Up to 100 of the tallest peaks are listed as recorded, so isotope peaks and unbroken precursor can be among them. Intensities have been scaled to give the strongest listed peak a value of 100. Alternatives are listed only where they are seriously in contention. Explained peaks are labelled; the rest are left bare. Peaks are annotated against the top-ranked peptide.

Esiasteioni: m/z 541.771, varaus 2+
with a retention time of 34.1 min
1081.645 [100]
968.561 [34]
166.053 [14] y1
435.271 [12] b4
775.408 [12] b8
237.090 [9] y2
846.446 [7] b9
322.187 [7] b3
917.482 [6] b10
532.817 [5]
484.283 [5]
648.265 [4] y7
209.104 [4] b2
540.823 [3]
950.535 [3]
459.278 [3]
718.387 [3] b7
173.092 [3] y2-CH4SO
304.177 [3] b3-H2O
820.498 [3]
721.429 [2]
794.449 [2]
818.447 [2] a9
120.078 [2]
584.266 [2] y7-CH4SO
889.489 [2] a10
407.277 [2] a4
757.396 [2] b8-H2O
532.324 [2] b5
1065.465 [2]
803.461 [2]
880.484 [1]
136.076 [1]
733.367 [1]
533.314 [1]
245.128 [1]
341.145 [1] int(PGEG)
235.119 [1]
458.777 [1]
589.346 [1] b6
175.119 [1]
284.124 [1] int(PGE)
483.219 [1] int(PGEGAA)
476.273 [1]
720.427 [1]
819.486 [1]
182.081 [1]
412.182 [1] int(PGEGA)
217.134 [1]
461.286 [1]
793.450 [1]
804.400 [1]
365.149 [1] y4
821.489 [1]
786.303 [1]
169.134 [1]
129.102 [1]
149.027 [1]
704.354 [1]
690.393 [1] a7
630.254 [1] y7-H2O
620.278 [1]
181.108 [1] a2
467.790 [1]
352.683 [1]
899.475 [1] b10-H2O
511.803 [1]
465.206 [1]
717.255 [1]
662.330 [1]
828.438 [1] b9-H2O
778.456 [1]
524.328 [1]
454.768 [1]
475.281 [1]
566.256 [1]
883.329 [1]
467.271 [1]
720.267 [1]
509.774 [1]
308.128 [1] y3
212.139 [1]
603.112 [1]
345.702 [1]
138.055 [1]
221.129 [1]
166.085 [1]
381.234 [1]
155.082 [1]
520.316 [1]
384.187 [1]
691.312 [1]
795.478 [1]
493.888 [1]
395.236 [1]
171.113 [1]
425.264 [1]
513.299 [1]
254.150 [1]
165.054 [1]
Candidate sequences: {"HALLPGEGAAM[+15.9949]": "high, 99%"}
Modified residues: oxidation on M11
Matched intensity: 34%
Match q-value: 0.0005
Precursor neutral mass: 1081.527 Da

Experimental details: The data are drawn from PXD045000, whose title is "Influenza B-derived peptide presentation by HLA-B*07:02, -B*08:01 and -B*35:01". organism=Homo sapiens. Conditions of this sample: strain: C1R.B*35:01; material: B-lymphoblastoid cells; genotype: transfected with HLA-B*35:01; treatment: uninfected; extract: HLA class I peptides immunopurified with W6/32 antibody; fraction: pool 7. Digestion enzyme: none used. Spectra from Q Exactive.